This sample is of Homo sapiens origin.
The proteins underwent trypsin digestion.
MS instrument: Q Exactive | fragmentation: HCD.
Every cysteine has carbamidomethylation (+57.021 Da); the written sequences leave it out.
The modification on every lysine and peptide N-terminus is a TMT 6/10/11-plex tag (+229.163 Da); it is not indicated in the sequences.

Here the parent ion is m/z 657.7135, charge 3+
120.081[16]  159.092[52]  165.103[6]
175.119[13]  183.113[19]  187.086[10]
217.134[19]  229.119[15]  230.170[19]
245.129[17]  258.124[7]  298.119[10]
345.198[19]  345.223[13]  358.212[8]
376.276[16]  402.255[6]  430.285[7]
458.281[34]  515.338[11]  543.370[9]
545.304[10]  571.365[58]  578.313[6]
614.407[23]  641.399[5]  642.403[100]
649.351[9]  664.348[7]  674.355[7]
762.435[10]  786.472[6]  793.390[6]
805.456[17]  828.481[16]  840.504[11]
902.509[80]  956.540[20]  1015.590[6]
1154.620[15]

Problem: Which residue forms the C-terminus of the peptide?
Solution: Arginine, symbol R.

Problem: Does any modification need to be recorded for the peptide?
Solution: No, none to report.

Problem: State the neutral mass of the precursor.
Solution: 1970.119 Da, i.e. (m/z − 1.00728) × 3.

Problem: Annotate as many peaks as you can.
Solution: {"175.119": "y1 +R", "345.223": "y3 +GI", "545.304": "y5 +AE", "805.456": "y7 +FL", "902.509": "y8 +P", "1015.590": "y9 +I", "345.198": "b1 +D", "458.281": "b2 +L", "571.365": "b3 +I", "642.403": "b4 +A", "828.481": "b5 +W", "956.540": "b6 +Q", "430.285": "a2", "543.370": "a3", "614.407": "a4", "217.134": "internal PF-CO", "245.129": "internal PF", "258.124": "internal AW", "358.212": "internal IPF", "120.081": "imm F", "159.092": "imm W", "230.170": "intact tag"}

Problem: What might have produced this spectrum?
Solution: DLIAWQIPFLAEGIR
Confidence in the match: very strong, 99%

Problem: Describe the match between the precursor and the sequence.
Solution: A theoretical m/z of 657.7137 puts the error at -0.3 ppm.

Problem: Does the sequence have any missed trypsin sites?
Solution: No missed sites.